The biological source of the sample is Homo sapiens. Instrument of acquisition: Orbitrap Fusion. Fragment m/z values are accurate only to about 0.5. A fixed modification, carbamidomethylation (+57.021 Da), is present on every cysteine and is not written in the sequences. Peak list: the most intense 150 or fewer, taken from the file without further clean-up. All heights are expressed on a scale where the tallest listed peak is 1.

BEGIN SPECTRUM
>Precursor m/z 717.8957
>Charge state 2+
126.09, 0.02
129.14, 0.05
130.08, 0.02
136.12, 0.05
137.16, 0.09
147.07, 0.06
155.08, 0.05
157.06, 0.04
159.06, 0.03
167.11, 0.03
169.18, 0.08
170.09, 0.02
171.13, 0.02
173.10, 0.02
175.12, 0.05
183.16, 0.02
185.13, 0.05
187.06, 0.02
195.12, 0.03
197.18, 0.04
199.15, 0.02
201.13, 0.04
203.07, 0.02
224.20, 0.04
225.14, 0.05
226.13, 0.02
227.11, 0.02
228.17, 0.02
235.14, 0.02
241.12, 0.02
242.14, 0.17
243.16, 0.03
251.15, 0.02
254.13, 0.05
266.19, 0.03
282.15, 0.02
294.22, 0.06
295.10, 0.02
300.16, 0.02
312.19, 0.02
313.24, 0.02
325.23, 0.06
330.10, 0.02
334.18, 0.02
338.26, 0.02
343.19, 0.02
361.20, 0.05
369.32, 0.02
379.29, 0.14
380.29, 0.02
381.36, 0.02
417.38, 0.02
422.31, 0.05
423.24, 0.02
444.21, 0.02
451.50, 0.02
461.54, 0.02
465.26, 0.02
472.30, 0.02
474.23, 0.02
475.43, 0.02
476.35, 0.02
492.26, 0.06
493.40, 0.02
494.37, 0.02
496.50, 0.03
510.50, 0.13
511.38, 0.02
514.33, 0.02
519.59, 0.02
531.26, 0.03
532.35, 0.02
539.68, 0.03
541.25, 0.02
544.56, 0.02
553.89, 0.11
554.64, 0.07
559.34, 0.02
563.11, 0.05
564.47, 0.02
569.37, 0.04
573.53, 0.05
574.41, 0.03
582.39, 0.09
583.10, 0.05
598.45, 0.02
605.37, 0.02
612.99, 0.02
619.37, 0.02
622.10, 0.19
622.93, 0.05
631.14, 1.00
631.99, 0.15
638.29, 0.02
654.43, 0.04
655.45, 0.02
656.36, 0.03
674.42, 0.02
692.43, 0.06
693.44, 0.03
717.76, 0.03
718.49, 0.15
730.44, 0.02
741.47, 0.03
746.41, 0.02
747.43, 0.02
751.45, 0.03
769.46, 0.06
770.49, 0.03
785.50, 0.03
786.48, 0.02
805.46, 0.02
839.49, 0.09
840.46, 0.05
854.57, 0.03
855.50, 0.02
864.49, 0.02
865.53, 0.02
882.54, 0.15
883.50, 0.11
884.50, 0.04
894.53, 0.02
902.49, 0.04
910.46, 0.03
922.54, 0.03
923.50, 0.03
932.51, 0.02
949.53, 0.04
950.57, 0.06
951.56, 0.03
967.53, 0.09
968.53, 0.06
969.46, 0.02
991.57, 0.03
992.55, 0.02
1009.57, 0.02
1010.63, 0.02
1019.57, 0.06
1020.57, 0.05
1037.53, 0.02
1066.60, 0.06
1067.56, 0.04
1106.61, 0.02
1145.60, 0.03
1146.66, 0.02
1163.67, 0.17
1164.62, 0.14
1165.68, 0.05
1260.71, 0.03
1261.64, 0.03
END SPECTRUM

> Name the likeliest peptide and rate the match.
SSPPVQFSLLHSK[Label:13C(6)15N(2)] (99%)

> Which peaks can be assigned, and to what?
137.16 y(1)-H2O; 147.07 a(2); 155.08 y(1); 157.06 b(2)-H2O; 175.12 b(2); 224.20 y(2)-H2O; 225.14 y(2)-NH3; 242.14 y(2); 254.13 b(3)-H2O; 361.20 y(3)-H2O; 369.32 b(4); 379.29 y(3); 380.29 y(3) isotope; 492.26 y(4); 493.40 y(4) isotope; 582.39 y(10)++; 622.10 y(11)-H2O++; 631.14 y(11)++; 692.43 y(6); 693.44 y(6) isotope; 839.49 y(7); 840.46 y(7) isotope; 949.53 y(8)-H2O; 967.53 y(8); 968.53 y(8) isotope; 1066.60 y(9); 1067.56 y(9) isotope; 1145.60 y(10)-H2O; 1163.67 y(10); 1164.62 y(10) isotope; 1260.71 y(11)

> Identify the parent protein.
AP-2 complex subunit alpha-1 (AP2A1, O95782), residues 517 to 529.

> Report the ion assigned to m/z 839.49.
The peak at m/z 839.49 comes from y(7), that is, the last 7 residues (FSLLHSK), charge 1+.